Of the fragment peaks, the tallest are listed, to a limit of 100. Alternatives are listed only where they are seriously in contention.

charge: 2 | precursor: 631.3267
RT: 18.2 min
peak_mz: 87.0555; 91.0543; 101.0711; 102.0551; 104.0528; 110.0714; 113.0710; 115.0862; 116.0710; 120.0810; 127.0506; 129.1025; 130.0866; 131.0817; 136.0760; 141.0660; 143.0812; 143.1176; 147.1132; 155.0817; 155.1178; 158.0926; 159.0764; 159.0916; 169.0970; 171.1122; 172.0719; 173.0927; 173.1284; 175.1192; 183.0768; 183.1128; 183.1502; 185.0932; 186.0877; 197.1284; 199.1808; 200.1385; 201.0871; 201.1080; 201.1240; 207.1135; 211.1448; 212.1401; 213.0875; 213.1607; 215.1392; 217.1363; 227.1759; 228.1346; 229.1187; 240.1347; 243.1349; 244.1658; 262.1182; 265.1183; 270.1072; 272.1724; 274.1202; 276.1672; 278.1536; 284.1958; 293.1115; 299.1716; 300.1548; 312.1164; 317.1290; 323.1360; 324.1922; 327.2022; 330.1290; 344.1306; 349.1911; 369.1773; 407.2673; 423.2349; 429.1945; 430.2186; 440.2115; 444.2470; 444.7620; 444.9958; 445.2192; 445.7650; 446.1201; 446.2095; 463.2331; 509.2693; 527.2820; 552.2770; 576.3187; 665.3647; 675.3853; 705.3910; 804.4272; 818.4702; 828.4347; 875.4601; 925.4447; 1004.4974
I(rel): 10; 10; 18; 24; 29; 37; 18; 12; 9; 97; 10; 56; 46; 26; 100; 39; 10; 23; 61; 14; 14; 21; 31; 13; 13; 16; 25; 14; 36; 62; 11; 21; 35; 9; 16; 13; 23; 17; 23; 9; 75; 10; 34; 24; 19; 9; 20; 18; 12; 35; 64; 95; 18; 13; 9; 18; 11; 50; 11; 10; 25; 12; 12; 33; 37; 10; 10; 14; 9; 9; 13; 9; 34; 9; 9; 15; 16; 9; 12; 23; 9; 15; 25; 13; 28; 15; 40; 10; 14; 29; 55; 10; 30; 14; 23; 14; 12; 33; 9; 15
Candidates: {"GTVEAEVLNAMK": "99%"}
Modifications: none
Molecular formula: C53H92N14O19S
Matched intensity: 37%
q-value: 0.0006
Observed mass: 1260.639 Da
Residues the ladder does not order: G1-T2
Peak labels:
m/z 87.0555: imm. N
m/z 102.0551: imm. E
m/z 104.0528: imm. M
m/z 129.1025: y1-H2O
m/z 130.0866: y1-NH3
m/z 131.0817: a2
m/z 141.0660: b2-H2O
m/z 147.1132: y1
m/z 159.0764: b2
m/z 240.1347: b3-H2O
m/z 278.1536: y2
m/z 299.1716: internal LNA
m/z 300.1548: internal VEA
m/z 312.1164: internal EAE-H2O
m/z 317.1290: internal NAM
m/z 327.2022: internal VLN
m/z 330.1290: internal EAE
m/z 349.1911: y3
m/z 369.1773: b4-H2O
m/z 429.1945: internal VEAE
m/z 440.2115: b5-H2O
m/z 445.2192: y4-H2O
m/z 446.2095: y4-NH3
m/z 463.2331: y4
m/z 576.3187: y5
m/z 675.3853: y6
m/z 804.4272: y7
m/z 875.4601: y8
m/z 1004.4974: y9

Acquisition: Cleavage enzyme: trypsin. Spectra were acquired by HCD fragmentation; the instrument was Q Exactive.